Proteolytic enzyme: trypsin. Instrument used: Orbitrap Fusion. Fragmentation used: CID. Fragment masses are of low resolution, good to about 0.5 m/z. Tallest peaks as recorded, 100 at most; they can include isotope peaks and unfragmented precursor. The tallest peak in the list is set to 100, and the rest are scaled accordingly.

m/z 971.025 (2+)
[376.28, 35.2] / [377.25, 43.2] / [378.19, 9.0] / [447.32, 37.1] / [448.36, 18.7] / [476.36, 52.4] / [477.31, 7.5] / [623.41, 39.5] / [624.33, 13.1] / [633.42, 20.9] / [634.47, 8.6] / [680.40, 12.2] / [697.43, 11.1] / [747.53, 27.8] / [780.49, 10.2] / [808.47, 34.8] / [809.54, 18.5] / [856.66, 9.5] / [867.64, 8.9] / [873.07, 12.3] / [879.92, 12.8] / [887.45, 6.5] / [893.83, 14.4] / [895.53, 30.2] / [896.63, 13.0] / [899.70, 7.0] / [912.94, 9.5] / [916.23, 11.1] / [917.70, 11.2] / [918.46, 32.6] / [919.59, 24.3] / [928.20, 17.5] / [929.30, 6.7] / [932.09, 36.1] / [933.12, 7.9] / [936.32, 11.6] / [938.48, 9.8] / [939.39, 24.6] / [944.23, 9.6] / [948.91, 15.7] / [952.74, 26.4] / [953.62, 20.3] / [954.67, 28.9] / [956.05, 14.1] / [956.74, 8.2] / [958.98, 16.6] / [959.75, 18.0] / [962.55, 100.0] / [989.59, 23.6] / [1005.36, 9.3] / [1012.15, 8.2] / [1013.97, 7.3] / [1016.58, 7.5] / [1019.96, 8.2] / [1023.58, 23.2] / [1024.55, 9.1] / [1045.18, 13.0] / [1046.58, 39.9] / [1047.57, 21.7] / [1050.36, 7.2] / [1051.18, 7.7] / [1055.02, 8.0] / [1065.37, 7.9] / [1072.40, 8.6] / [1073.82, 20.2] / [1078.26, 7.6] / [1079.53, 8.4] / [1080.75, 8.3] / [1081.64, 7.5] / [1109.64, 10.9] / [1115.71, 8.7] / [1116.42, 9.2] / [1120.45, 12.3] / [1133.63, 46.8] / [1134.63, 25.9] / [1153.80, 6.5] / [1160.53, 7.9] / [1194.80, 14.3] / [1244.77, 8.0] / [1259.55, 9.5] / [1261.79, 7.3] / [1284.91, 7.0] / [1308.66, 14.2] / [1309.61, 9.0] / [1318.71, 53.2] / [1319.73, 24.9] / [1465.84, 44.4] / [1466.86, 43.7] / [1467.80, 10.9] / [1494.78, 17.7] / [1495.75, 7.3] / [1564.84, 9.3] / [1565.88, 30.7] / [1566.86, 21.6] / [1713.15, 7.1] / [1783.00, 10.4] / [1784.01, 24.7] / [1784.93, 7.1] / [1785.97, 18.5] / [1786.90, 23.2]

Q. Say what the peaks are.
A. 376.28 [y1+]; 377.25 [b1+]; 378.19 [b1+ M+1]; 447.32 [y2+]; 476.36 [b2+]; 477.31 [b2+ M+1]; 623.41 [b3+]; 624.33 [b3+ M+1]; 633.42 [y3+]; 634.47 [y3+ M+1]; 680.40 [b4+]; 747.53 [y4+]; 780.49 [a5+]; 808.47 [b5+]; 809.54 [b5+ M+1]; 895.53 [b6+]; 896.63 [b6+ M+1]; 918.46 [y6+]; 919.59 [y6+ M+1]; 989.59 [y7+]; 1023.58 [b8+]; 1024.55 [b8+ M+1]; 1046.58 [y8+]; 1047.57 [y8+ M+1]; 1133.63 [y9+]; 1134.63 [y9+ M+1]; 1261.79 [y10+]; 1308.66 [b11+]; 1309.61 [b11+ M+1]; 1318.71 [y11+]; 1319.73 [y11+ M+1]; 1465.84 [y12+]; 1466.86 [y12+ M+1]; 1494.78 [b12+]; 1495.75 [b12+ M+1]; 1564.84 [y13+]; 1565.88 [b13+]; 1566.86 [b13+ M+1]

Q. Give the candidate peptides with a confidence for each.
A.
1. (tmt)-FVFGQSGAGNNWAK(tmt)	firm, 99%

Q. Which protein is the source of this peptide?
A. Tubulin beta-4A chain (TUBB4A, P04350), residues 90 to 103; number of other genes with the same peptide: 4.